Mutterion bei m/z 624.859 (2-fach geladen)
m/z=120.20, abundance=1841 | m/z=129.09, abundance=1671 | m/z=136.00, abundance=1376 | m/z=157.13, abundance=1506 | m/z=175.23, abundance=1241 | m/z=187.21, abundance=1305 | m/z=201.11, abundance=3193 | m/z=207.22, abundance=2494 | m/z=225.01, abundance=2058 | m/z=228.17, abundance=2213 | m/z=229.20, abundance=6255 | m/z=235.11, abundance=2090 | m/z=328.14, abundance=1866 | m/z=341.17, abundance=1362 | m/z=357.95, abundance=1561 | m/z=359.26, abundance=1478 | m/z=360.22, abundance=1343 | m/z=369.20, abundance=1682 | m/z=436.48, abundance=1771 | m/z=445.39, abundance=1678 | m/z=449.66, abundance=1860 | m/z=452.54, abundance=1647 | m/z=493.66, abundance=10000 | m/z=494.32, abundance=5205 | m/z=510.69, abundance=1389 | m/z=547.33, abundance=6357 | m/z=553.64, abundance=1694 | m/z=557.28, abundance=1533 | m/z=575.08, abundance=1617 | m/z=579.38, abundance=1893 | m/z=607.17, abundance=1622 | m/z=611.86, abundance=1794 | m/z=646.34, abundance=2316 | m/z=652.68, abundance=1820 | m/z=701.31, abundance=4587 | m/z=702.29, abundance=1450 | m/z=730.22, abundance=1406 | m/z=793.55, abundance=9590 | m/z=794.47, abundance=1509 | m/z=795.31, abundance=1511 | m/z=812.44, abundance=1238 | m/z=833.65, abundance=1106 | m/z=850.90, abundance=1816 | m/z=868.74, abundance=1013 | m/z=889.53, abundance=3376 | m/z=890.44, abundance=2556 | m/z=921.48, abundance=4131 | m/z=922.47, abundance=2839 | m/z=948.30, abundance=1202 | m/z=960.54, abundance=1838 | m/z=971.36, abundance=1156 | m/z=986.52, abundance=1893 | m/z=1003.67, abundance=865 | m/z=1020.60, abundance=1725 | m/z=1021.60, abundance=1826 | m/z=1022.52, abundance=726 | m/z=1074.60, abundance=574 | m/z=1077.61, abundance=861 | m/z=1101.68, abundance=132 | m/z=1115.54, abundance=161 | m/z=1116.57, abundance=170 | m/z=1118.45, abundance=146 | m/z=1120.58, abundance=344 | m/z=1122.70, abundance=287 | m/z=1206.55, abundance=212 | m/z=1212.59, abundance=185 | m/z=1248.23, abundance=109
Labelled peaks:
- 547.33: y4+
- 646.34: y5+
- 793.55: y6+
- 921.48: y7+
- 1020.60: y8+
- 510.69: y8++
- 229.20: b2+
- 328.14: b3+
- 129.09: y1-H2O+
- 201.11: a2+
- 1074.60: a9+
- 120.20: immonium F
- 794.47: y6+ M+1
- 922.47: y7+ M+1
Candidate peptides:
* DIVQFVPFRK (confidence 0.98)
Formula: C60H93N15O14 | Backbone bonds with an ion: 5 of 9 | Source protein: Copine-3 (cpne3, F1Q9D2) | Taxon: Danio rerio | Measured neutral mass: 1247.703 Da | Order not fixed by the main ion series: D1-I2, P7-K10

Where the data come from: The sample was taken from Danio rerio. Enzyme: trypsin. Fragmentation was carried out by HCD, with LTQ Orbitrap as the instrument. Fragment masses are of low resolution, good to about 0.5 m/z.